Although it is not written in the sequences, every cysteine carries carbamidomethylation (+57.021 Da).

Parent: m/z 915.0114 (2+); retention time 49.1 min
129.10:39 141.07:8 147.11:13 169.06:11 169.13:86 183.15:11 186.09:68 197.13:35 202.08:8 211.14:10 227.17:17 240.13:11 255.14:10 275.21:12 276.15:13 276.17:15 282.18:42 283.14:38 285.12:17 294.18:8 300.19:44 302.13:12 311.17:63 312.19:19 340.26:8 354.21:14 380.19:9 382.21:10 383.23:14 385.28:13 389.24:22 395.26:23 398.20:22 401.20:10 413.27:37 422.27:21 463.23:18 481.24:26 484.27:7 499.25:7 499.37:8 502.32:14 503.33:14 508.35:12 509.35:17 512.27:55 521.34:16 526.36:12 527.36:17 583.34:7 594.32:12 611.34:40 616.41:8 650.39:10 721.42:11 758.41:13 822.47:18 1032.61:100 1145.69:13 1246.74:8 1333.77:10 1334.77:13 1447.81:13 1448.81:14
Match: ANPVNSTIPITAEVFKK - high
Modifications: none | Calculated monoisotopic mass: 1828.0094 Da | Intensity explained: 54% | Species: Homo sapiens | Precursor neutral mass: 1828.008 Da | Order not shown by the fragments: A1-N2, P9-I10
Fragment ions:
147.11,y1+
275.21,y2+
422.27,y3+
521.34,y4+
650.39,y5+
721.42,y6+
822.47,y7+
1032.61,y9+
1145.69,y10+
1246.74,y11+
1333.77,y12+
1447.81,y13+
186.09,b2+
283.14,b3+
382.21,b4+
129.10,y1-H2O+
169.06,b2-NH3+
255.14,a3+
354.21,a4+
294.18,internal TIP-H2O
302.13,internal TAE
311.17,internal NPV
312.19,internal TIP
383.23,internal PITA
398.20,internal PVNS
401.20,internal TAEV
499.25,internal PVNST
512.27,internal PITAE
611.34,internal PITAEV
1334.77,y12+ M+1
1448.81,y13+ M+1

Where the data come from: The sample under study is from Homo sapiens. Conditions of this sample: clinical group: histologically normal; time: adult; material: kidney; extract: SDS-PAGE gel protein fractionation; method: gel fractionation, LTQ Orbitrap Velos; fraction: 11. How were the ions fragmented? By HCD.